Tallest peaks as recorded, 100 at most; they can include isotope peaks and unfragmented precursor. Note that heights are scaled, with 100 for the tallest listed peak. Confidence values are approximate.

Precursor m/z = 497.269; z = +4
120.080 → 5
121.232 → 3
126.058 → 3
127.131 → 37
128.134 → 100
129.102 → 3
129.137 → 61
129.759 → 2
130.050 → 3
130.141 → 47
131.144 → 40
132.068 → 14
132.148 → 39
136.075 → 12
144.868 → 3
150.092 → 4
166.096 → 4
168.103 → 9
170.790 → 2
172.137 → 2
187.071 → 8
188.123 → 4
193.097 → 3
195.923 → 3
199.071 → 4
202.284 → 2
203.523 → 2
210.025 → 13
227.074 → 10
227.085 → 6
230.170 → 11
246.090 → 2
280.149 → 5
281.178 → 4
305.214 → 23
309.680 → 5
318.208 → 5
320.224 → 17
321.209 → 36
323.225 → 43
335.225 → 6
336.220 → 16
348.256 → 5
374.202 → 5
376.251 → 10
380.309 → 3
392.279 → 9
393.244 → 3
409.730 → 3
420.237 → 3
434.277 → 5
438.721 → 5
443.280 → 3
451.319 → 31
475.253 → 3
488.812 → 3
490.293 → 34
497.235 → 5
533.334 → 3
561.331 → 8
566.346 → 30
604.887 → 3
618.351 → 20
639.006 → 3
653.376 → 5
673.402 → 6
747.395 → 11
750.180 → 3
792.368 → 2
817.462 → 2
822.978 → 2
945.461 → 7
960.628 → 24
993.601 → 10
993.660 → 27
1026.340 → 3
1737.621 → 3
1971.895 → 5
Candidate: [+304.2071]-ANAGEESVMNLDK[+304.2071]
Assignment confidence: 99%
Lower-ranked matches: nothing close
Modifications: a TMTpro tag on the N-terminus and a TMTpro tag on K13
Molecular formula: C71[13C]14H142N18[15N]4O29S
Intensity explained: 55%
Cleavages seen: 7 of 12
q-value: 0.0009
From protein: Succinate dehydrogenase [ubiquinone] flavoprotein subunit, mitochondrial (Sdha, Q920L2)
Protein's organism: Rattus norvegicus
Residues the ladder does not order: E6-L11
Peak annotations: 128.134 (reporter), 129.137 (reporter), 130.141 (reporter), 131.144 (reporter), 132.148 (reporter), 127.131 (reporter), 490.293 (b2), 451.319 (y1), 566.346 (y2), 305.214 (intact tag), 618.351 (b4), 747.395 (b5), 376.251 (b1), 561.331 (b3), 945.461 (b7-H2O), 348.256 (a1), 533.334 (a3)

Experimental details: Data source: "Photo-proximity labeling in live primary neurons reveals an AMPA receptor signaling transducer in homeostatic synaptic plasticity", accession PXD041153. The biological source of the sample is Rattus norvegicus. The sample: material: primary neurons. Digest: trypsin. Which instrument? Orbitrap Exploris 480. These are deconvoluted peaks, so an ion of higher charge, the precursor included, can appear at its 1+ m/z.